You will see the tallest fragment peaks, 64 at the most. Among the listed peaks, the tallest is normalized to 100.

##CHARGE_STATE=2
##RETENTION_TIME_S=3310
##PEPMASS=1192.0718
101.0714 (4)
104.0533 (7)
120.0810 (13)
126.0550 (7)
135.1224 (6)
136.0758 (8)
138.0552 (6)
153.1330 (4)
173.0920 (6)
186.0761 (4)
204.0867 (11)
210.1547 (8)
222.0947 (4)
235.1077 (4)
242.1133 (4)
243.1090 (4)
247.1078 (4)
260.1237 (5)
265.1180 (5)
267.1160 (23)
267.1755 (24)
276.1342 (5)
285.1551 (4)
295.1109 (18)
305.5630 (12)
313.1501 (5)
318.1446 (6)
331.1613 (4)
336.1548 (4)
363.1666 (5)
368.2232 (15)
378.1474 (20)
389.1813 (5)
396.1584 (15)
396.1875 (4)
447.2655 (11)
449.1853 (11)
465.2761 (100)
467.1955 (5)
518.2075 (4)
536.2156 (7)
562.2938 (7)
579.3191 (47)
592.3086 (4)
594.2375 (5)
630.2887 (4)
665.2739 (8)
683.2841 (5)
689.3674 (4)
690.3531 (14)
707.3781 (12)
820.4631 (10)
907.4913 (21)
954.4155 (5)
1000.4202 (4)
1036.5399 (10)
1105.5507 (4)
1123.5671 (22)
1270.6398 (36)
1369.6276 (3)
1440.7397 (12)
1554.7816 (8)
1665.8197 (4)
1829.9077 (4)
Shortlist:
- MYTASFQNGIFSESLQNPTGGK[Label:13C(6)], probability 0.99
Chemical formula: C98[13C]6H157N27O35S; Monoisotopic mass: 2382.1257 Da; Explained intensity: 86%; Protein's organism: Mus musculus; Precursor neutral mass: 2382.129 Da; Residues the ladder does not order: M1-Y2, F6-Q7
Fragment assignments: 101.0714: imm. Q, 104.0533: imm. M, 120.0810: imm. F, 135.1224: y1-H2O, 136.0758: imm. Y, 153.1330: y1, 173.0920: internal TA, 210.1547: y2, 235.1077: internal SF, 242.1133: internal TAS-H2O, 243.1090: internal QN, 247.1078: internal YT-H2O, 260.1237: internal TAS, 265.1180: internal YT, 267.1160: a2, 267.1755: y3, 276.1342: internal FQ, 285.1551: internal NGI, 295.1109: b2, 313.1501: internal NPT, 318.1446: internal YTA-H2O, 336.1548: internal YTA, 363.1666: internal SFQ, 368.2232: y4, 378.1474: b3-H2O, 396.1584: b3, 447.2655: y5-H2O, 449.1853: b4-H2O, 465.2761: y5, 467.1955: b4, 536.2156: b5-H2O, 579.3191: y6, 683.2841: b6-H2O, 689.3674: y7-H2O, 690.3531: y7-NH3, 707.3781: y7, 820.4631: y8, 907.4913: y9, 1000.4202: b9, 1036.5399: y10, 1105.5507: y11-H2O, 1123.5671: y11, 1270.6398: y12, 1440.7397: y14, 1554.7816: y15, 1665.8197: y16-NH3, 1829.9077: y17

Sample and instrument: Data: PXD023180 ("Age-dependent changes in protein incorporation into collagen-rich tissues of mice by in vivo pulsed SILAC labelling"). Species: Mus musculus. Experimental condition: treatment: pulsed SILAC heavy lysine diet. Proteins were digested with trypsin. Method used for fragmentation: HCD.